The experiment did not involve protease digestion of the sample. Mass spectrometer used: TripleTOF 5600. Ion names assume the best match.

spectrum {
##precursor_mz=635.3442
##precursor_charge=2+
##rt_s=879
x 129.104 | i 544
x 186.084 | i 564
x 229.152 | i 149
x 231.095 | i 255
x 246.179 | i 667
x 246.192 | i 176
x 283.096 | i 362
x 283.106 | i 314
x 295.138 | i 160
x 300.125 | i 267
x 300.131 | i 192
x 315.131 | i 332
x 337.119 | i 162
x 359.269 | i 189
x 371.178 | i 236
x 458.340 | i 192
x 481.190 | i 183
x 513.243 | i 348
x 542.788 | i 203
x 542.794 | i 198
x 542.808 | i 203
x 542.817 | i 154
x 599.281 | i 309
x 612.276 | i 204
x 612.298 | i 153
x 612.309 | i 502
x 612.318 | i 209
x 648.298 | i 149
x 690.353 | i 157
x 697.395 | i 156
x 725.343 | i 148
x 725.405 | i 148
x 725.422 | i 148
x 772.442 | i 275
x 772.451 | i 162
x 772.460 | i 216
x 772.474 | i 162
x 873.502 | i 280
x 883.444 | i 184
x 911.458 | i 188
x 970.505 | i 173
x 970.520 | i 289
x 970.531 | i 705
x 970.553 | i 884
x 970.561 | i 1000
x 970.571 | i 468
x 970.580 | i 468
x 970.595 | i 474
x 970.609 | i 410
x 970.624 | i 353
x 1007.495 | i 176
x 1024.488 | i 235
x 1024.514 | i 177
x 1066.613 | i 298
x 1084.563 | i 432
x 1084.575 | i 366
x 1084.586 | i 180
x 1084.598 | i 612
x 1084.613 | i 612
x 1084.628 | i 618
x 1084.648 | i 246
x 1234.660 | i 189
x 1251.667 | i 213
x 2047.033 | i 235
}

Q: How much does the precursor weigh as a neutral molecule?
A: 1268.674 Da, where the mass equals 2 times (m/z − 1.00728).

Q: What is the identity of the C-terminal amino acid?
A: V (valine).

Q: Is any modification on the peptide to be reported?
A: No, none.

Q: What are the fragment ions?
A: 246.179 y2 +KV, 359.269 y3 +L, 458.340 y4 +V, 772.460 y7 +NAE, 873.502 y8 +T, 970.553 y9 +P, 1084.598 y10 +N, 542.808 y10 2+, 186.084 b2 +GQ, 300.131 b3 +N, 612.276 b6 +PTN, 911.458 b9 +AEV, 1024.514 b10 +L, 229.152 y2-NH3, 1066.613 y10-H2O, 283.106 b3-NH3, 481.190 b5-NH3, 1007.495 b10-NH3, 315.131 int(NAE), 612.298 int(PTNAEV)

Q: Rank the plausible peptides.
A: GQNPTNAEVLKV
Confidence: very strong
Not ruled out: none in contention